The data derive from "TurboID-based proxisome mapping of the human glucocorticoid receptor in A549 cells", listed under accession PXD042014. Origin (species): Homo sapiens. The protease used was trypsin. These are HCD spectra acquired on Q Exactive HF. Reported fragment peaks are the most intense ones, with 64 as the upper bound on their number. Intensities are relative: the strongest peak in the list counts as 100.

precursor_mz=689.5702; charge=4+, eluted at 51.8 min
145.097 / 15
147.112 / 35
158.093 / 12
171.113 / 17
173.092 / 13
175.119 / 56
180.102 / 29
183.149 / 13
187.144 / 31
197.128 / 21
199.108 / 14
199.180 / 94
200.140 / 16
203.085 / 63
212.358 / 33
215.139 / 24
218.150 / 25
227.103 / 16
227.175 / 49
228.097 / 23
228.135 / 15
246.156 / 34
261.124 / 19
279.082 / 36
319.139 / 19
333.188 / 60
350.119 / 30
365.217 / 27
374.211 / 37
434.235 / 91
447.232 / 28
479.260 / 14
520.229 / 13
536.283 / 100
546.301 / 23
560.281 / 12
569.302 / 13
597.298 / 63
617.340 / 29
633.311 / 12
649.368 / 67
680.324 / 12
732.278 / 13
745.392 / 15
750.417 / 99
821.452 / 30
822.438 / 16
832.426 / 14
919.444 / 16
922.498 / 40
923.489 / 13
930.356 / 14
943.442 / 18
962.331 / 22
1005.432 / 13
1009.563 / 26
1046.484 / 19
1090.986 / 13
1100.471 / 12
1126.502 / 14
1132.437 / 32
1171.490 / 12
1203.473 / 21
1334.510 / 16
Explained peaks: 147.112: y1; 199.180: a2; 200.140: y2-H2O; 218.150: y2; 227.175: b2; 319.139: int GNF; 365.217: y3; 374.211: b3; 479.260: y4; 536.283: y5; 649.368: y6; 750.417: y7; 821.452: y8; 922.498: y9
Best match: LLM[+15.9949]M[+15.9949]AGIDDCYTSARGCTATLGNFAK, 90%
PTMs: oxidation on M3 and oxidation on M4
Precursor mass error: +1.1 ppm
Explained intensity: 35%
Protein: Small ribosomal subunit protein uS5 (RPS2, P15880)